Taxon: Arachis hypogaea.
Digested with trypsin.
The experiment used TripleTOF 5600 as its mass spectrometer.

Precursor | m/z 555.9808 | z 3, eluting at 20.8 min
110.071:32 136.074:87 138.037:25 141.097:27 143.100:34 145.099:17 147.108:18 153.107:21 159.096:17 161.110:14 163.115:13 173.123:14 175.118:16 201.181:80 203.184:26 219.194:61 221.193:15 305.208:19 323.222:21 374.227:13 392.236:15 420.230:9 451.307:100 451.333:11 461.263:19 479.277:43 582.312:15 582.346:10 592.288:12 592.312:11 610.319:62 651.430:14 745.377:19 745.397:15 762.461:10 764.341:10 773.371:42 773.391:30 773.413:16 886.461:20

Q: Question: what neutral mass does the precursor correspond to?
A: 1664.921 Da, found by subtracting 1.00728 from the m/z and multiplying the difference by 3.

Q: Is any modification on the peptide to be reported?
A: Yes, an iTRAQ 8-plex tag on the N-terminus and an iTRAQ 8-plex tag on K9.

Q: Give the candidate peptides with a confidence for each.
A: [iTRAQ8plex]-SSMYIESLK[iTRAQ8plex], 99%

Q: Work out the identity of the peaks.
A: 136.074 is imm(Y), 461.263 is b2-H2O, 479.277 is b2, 582.312 is a3, 592.312 is b3-H2O, 610.319 is b3, 651.430 is y3, 762.461 is y4-H2O, 773.371 is b4, 886.461 is b5

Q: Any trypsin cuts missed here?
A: None.

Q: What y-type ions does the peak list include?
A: y3.

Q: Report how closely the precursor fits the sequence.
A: The calculated m/z equals 555.9829; accordingly, the error equals -3.8 ppm.